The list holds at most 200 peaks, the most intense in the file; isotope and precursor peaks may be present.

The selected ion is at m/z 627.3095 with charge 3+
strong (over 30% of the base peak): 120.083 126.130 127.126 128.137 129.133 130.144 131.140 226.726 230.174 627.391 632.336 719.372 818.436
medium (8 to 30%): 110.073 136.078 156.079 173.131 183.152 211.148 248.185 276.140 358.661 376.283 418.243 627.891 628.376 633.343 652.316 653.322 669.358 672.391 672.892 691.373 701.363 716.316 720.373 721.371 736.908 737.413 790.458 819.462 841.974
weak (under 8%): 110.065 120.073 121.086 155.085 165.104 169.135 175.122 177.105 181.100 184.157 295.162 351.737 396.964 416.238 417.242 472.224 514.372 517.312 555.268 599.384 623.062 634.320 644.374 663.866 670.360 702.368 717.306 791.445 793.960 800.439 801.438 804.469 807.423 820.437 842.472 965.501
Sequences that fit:
* (tmt)-GMVDSVFQAPM(ox)GTGTH (0.99)
Elemental formula: C77[13C]4H127N20[15N]O26S2; Calculated monoisotopic mass: 1878.8807 Da; Mass error: +13.8 ppm; Share of listed intensity explained: 61%; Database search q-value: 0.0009; Peptide ends: one end was not made by the enzyme; Stretches of unproven order: G1-M2, Q8-A9, P10-M11, G12-T15
Interpreted peaks: 156.079 y1, 472.224 y5, 716.316 y7, 358.661 y7²⁺, 418.243 b2, 517.312 b3, 632.336 b4, 719.372 b5, 818.436 b6, 965.501 b7, 555.268 y6-CH4SO, 652.316 y7-CH4SO, 701.363 b5-H2O, 800.439 b6-H2O, 691.373 a5, 790.458 a6, 276.140 internal FQ, 110.073 immonium H, 120.083 immonium F, 230.174 cleaved tag, 126.130 reporter, 127.126 reporter, 128.137 reporter, 129.133 reporter, 130.144 reporter, 131.140 reporter, 121.086 immonium F iso1, 633.343 b4 iso1, 653.322 y7-CH4SO iso1, 702.368 b5-H2O iso1, 720.373 b5 iso1, 721.371 b5 iso2, 801.438 b6-H2O iso1

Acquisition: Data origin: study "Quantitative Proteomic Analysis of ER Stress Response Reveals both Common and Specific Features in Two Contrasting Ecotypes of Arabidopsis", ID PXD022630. The analysed material came from Arabidopsis thaliana. Sample details: material: whole seedlings. The digesting enzyme was trypsin. Run on Q Exactive, fragmented with HCD.